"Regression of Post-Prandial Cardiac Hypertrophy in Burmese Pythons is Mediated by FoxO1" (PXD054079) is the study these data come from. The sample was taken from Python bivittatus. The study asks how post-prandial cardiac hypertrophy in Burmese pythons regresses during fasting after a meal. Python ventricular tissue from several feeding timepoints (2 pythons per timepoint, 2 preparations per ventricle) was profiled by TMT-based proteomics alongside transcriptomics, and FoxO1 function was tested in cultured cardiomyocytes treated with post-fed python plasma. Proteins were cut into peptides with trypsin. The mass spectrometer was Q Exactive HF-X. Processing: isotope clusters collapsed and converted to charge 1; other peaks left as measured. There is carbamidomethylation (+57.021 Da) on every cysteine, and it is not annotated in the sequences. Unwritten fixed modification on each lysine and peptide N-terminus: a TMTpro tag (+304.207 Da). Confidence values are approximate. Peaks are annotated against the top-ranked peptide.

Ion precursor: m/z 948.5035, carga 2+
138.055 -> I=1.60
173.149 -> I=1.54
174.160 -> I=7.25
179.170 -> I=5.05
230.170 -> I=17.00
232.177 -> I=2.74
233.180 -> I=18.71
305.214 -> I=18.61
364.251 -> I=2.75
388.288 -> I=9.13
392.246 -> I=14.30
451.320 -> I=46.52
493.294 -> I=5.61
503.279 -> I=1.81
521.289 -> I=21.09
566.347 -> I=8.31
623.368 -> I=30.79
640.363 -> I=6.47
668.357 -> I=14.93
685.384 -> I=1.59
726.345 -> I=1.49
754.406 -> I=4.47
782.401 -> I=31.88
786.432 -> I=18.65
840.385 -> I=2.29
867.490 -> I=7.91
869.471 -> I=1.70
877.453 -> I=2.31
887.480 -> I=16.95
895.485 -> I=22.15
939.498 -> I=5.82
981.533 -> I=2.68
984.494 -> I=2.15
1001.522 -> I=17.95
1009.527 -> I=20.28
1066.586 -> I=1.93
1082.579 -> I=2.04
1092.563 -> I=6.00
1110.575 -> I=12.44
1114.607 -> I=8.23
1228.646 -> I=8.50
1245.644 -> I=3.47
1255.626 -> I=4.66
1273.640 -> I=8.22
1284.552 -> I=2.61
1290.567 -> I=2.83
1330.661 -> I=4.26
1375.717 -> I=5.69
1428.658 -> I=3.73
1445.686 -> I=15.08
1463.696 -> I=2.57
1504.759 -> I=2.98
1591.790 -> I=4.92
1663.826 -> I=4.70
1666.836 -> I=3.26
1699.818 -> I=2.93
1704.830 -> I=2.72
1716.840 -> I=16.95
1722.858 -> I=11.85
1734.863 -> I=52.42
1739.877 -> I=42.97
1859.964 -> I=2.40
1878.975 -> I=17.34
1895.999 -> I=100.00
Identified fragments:
  451.320 y1 +K
  566.347 y2 +D
  623.368 y3 +G
  786.432 y4 +Y
  887.480 y5 +T
  1001.522 y6 +N
  1114.607 y7 +L
  1228.646 y8 +N
  1375.717 y9 +F
  1504.759 y10 +E
  392.246 b1 +S
  521.289 b2 +E
  668.357 b3 +F
  782.401 b4 +N
  895.485 b5 +L
  1009.527 b6 +N
  1110.575 b7 +T
  1273.640 b8 +Y
  1330.661 b9 +G
  1445.686 b10 +D
  869.471 y5-H2O
  984.494 y6-NH3
  503.279 b2-H2O
  1092.563 b7-H2O
  1255.626 b8-H2O
  1428.658 b10-NH3
  364.251 a1
  493.294 a2
  640.363 a3
  754.406 a4
  867.490 a5
  981.533 a6
  1082.579 a7
  1245.644 a8
  939.498 parent-H2O²⁺
  1895.999 parent
  305.214 tag ion
Possible identities:
1. SEFNLNTYGDK	99%
Mods: only the fixed ones; Elemental formula: C72[13C]14H132N16[15N]4O27; Calculated mass: 1894.9922 Da; Precursor error: +0.1 ppm; Share of listed intensity explained: 68%; Cleavages seen: 10 of 10; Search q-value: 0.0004; From protein: Collagen alpha-1(XII) chain (COL12A1, A0A9F2NBY7); Residues: 2379-2389